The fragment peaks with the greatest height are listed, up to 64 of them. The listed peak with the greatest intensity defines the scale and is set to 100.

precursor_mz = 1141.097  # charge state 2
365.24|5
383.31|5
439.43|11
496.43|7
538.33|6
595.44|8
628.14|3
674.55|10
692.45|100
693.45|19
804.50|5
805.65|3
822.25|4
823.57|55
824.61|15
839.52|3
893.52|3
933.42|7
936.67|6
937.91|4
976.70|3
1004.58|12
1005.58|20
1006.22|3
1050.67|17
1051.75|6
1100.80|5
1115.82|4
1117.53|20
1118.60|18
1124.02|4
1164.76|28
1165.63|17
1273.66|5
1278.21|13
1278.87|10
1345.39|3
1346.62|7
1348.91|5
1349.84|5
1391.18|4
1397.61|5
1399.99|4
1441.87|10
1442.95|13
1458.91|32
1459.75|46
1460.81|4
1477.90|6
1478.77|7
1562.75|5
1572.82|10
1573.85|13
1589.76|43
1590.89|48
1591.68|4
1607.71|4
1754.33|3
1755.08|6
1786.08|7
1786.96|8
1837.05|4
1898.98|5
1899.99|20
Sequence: DALEVFEEAINNIMPVLEVK(+8.01)
Confidence: secure
PTMs: a heavy SILAC label on K20
Calculated mass: 2280.1803 Da
Matched intensity: 68%
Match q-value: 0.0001
Source protein: Small ribosomal subunit protein uS7 (rpsG, A6QEJ8)
Position in protein: 57-76
Taxon: Staphylococcus aureus
Explained peaks: 365.24 y3-18; 383.31 y3; 496.43 y4; 595.44 y5; 674.55 y6-18; 692.45 y6; 693.45 y6 M+1; 804.50 b7; 823.57 y7; 824.61 y7 M+1; 933.42 b8; 936.67 y8; 976.70 a9; 1004.58 b9; 1050.67 y9; 1051.75 y9 M+1; 1117.53 b10; 1118.60 b10 M+1; 1164.76 y10; 1165.63 y10 M+1; 1348.91 y12; 1349.84 y12 M+1; 1441.87 b13-17; 1458.91 b13; 1477.90 y13; 1572.82 b14-17; 1589.76 b14; 1590.89 b14 M+1; 1786.08 b16; 1786.96 b16 M+1; 1898.98 b17

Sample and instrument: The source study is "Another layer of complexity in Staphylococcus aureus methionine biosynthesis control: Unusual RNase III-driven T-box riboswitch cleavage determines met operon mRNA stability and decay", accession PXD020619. Origin (species): Staphylococcus aureus subsp. aureus str. Newman. Conditions of this sample: strain: Newman; material: cells; medium: chemically defined medium without methionine; treatment: methionine addition after methionine deprivation; dose: 10 mM methionine. The protease here was trypsin. Fragment m/z values are accurate only to about 0.5.